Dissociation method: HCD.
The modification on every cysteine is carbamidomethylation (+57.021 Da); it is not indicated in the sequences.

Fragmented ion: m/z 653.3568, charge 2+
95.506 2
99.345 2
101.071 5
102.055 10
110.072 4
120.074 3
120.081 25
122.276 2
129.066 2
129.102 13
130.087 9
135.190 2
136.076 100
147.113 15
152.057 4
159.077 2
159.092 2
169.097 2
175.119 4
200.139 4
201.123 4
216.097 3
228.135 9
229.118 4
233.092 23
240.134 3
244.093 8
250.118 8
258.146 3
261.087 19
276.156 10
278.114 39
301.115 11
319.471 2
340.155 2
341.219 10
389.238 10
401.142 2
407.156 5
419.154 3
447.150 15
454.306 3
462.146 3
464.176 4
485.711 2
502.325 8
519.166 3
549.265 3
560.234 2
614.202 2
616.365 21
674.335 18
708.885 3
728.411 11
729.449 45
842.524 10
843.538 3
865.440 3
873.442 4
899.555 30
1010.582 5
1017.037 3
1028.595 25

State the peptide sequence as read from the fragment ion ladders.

With a charge of 2+, the precursor at m/z 653.3568 amounts to 1304.699 Da as a neutral molecule.

y series | from C-terminus | start H2O + H+ (19.018):
y1 147.113: +128.095 = K
y2 276.156: +129.043 = E
y3 389.238: +113.082 = L/I
y4 502.325: +113.087 = L/I
y5 616.365: +114.040 = N
y6 729.449: +113.084 = L/I
y7 842.524: +113.075 = L/I
y8 899.555: +57.031 = G
y9 1028.595: +129.040 = E
Difference between MH+ and the last y ion: 277.11 = possibly N + Y (order not shown)

Take a proton (1.007) as the start and read the b series from the N-terminus:
b2 278.114: +277.107 = possibly N + Y (order not shown)
b3 407.156: +129.042 = E
b4 464.176: +57.020 = G

Sequence with mass gaps: <gap 277.107>EGLLNLLEK. Each L may be isoleucine.

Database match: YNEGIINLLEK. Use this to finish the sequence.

YN weighs 277.106, for the gap of 277.107.
Its calculated mass is 1304.698 Da, and the precursor gives 1304.699.

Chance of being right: 0.99
What each peak is:
y1	147.11
y2	276.16
y3	389.24
y4	502.33
y5	616.37
y6	729.45
y7	842.52
y8	899.56
y9	1028.60
b2	278.11
b3	407.16
b4	464.18
y1-H2O	129.10
y1-NH3	130.09
y2-H2O	258.15
y9-H2O	1010.58
b2-NH3	261.09
b4-NH3	447.15
b5-NH3	560.23
a2	250.12
int. IN-CO	200.14
int. NE-CO	216.10
int. IN	228.14
int. NE	244.09
int. NEG	301.12
int. IIN	341.22
imm(E)	102.06
imm(Y)	136.08